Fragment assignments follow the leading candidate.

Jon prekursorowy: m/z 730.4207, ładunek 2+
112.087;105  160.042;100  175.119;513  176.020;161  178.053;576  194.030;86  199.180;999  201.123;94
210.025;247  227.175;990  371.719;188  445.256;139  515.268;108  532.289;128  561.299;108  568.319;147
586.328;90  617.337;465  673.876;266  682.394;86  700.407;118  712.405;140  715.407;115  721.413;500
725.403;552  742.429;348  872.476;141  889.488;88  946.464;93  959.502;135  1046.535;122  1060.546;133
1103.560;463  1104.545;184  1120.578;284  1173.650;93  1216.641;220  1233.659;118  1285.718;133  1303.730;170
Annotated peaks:
112.087  imm R-NH3
175.119  y1
199.180  a2
201.123  int(LS)
227.175  b2
371.719  y7²⁺
445.256  y4
515.268  y5-NH3
532.289  y5
568.319  int(PLSGGR)
617.337  y12²⁺
673.876  y13²⁺
700.407  b7-H2O
721.413  parent-H2O²⁺
725.403  y7-NH3
742.429  y7
872.476  y8-NH3
889.488  y8
959.502  y9-NH3
1046.535  y10-NH3
1103.560  y11-NH3
1120.578  y11
1216.641  y12-NH3
1233.659  y12
1285.718  b13
Leading candidate: ILIGSSFPLSGGRR 99%
Theoretical neutral mass: 1458.8307 Da
Precursor mass error: -2.6 ppm
Intensity explained: 76%
Measured neutral mass: 1458.827 Da
Residues whose order the peaks leave open: G4-S6, P8-L9, G11-R13

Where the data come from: The sample analysed here came from Homo sapiens. Cleaved with trypsin. Precursors were fragmented using HCD.